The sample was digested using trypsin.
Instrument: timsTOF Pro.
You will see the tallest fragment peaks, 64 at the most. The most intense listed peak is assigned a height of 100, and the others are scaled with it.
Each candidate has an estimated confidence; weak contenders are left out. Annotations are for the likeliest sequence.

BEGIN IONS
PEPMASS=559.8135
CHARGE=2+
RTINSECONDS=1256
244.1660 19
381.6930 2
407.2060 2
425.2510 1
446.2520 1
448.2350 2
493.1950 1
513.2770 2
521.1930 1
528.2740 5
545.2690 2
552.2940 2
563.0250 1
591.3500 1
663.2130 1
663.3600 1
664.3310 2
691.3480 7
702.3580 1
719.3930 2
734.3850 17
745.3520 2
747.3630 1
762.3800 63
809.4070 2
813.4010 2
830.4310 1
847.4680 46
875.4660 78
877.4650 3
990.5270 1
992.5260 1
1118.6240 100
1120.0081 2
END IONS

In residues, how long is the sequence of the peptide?
9 residues.

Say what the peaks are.
  244.1660 y2
  381.6930 b6++
  493.1950 int. EEYA
  528.2740 b4
  591.3500 y5
  691.3480 b5
  734.3850 a6
  745.3520 b6-NH3
  762.3800 b6
  847.4680 a7
  875.4660 b7
  1118.6240 prec

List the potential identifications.
LREEYAIPK (secure, 98%)

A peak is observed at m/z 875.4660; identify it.
m/z 875.4660 is b7: the first 7 residues (LREEYAI), charge 1+.

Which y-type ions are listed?
y2 and y5.

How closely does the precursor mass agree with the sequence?
Expected m/z 559.8139; deviation -0.6 ppm.

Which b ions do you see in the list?
b4, b5, b6 and b7.